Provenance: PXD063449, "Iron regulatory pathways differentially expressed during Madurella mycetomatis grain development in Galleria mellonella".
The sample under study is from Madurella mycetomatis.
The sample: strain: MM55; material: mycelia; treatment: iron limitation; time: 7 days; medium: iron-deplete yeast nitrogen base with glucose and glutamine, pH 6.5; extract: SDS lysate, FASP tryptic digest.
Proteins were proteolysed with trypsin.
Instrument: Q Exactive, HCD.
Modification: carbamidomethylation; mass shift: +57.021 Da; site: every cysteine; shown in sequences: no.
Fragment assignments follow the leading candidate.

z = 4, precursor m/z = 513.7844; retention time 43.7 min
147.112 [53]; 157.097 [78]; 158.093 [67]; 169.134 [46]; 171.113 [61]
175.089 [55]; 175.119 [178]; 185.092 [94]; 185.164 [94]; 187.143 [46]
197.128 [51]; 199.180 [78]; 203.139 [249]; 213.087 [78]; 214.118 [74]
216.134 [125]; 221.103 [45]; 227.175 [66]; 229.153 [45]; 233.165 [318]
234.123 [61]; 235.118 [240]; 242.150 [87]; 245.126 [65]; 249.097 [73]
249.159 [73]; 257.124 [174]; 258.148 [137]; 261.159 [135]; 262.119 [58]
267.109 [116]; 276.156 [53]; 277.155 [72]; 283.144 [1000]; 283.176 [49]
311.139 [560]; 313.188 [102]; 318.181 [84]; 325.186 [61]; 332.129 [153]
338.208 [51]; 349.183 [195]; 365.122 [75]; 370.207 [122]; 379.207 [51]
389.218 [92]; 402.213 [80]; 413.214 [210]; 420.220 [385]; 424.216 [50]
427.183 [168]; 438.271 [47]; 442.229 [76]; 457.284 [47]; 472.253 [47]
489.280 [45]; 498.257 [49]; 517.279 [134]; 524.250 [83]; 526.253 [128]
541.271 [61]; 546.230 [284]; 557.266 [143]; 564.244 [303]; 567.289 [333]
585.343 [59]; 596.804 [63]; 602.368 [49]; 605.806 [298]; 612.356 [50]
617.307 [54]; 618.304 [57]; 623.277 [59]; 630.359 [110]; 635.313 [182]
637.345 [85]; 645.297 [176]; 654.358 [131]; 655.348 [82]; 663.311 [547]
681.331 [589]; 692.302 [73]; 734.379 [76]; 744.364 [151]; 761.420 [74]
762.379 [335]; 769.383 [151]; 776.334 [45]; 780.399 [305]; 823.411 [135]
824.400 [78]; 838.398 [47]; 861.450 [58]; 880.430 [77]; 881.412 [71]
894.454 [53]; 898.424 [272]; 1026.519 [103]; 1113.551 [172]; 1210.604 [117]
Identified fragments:
147.11 y1
233.17 a2
242.15 internal LGA
257.12 internal GAQ
258.15 y2-H2O
261.16 b2
276.16 y2
313.19 internal AQL
318.18 b3
370.21 internal LGAQ
379.21 internal IQH
389.22 b4
413.21 y3
442.23 internal PSKE
489.28 a5
517.28 b5
524.25 y4-NH3
541.27 y4
596.80 y10-H2O 2+
602.37 a6
605.81 y10 2+
630.36 b6
654.36 y5
769.38 y6
898.42 y7
1026.52 y8
1113.55 y9
1210.60 y10
Top hit: FLGAQLLVPSKEDIQHEK (99%)
Elemental formula: C93H150N24O28 | Monoisotopic mass: 2051.1051 Da | Error: +1.6 ppm | Matched intensity: 26% | Bond coverage: 15 of 17 | Cleavage: one end was not made by the enzyme